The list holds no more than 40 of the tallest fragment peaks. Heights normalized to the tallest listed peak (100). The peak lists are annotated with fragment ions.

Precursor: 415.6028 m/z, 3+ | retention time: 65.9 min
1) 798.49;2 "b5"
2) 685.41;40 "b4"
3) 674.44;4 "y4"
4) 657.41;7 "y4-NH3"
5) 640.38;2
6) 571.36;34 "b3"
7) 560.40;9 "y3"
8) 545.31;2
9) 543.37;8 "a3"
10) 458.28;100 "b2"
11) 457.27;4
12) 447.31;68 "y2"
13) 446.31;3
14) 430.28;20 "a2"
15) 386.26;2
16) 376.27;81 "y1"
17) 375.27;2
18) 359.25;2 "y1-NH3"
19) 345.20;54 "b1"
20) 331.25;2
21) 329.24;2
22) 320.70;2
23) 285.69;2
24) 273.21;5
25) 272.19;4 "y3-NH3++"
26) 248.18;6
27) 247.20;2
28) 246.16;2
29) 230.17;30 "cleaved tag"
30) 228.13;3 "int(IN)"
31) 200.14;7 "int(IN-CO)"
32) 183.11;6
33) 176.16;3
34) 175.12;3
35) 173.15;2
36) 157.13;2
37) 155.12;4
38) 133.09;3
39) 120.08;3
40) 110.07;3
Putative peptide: [+229.1629]-DLINLAK[+229.1629] 0.99
Modifications: a TMT 6/10/11-plex tag on the N-terminus and a TMT 6/10/11-plex tag on K7
Calculated monoisotopic mass: 1243.7906 Da
Precursor mass error: -3.2 ppm
Explained intensity: 88%
Bond coverage: 6 of 6
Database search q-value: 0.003
From protein: rRNA 2'-O-methyltransferase fibrillarin (Fbl, P35550)
Protein positions: 205-211
Order taken from the database: none

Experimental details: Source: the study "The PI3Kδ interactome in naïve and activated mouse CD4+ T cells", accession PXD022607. Material from Mus musculus was analysed. Conditions of this sample: material: CD4+ T cell blasts; extract: streptavidin affinity purification; mixed: p110δ-AviTag vs control pull-down, unstimulated vs TCR-stimulated. Digestion was done with trypsin. Acquisition: HCD on Q Exactive Plus.